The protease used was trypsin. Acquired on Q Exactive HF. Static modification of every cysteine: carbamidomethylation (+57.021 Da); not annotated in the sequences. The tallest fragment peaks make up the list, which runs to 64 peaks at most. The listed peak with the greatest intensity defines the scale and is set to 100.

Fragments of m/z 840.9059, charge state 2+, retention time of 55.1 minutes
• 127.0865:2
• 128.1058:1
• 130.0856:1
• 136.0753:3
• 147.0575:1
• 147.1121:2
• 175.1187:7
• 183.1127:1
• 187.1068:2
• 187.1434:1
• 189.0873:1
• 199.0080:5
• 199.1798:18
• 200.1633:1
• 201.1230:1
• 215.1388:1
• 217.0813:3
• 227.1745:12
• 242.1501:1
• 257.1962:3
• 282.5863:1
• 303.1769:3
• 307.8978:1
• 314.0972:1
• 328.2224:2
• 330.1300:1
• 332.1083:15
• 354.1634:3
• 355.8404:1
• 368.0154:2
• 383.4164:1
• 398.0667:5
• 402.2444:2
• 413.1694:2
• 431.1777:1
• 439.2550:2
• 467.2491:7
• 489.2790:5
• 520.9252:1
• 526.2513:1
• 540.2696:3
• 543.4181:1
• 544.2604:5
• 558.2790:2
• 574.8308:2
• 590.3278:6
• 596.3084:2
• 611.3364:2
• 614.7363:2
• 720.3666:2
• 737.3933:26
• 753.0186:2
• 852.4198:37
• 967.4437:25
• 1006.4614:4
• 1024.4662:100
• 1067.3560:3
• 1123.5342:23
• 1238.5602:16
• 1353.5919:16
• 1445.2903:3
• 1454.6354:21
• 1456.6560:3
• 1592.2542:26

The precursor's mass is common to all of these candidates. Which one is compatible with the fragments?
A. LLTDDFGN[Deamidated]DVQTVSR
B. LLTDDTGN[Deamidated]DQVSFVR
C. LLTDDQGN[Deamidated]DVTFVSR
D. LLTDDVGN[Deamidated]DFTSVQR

D. Matched b and y ions by option: 9 for A, 8 for B, 8 for C and 16 for D.

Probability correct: 99%
Peak identities:
* 1024.4662 = y9
* 852.4198 = y7
* 737.3933 = y6
* 967.4437 = y8
* 1123.5342 = y10
* 1454.6354 = y13
* 199.1798 = a2
* 1238.5602 = y11
* 1353.5919 = y12
* 332.1083 = int TDD
* 227.1745 = b2
* 175.1187 = y1
* 590.3278 = y5
* 489.2790 = y4
* 1006.4614 = y9-H2O
* 540.2696 = b5-H2O
* 303.1769 = y2
* 217.0813 = int TD
* 402.2444 = y3
* 558.2790 = b5
* 720.3666 = y6-NH3
* 187.1068 = int SV
* 328.2224 = b3
* 431.1777 = int TDDV
* 215.1388 = int LT
* 330.1300 = int DDV
* 314.0972 = int TDD-H2O
* 187.1434 = int LT-CO
* 189.0873 = int TS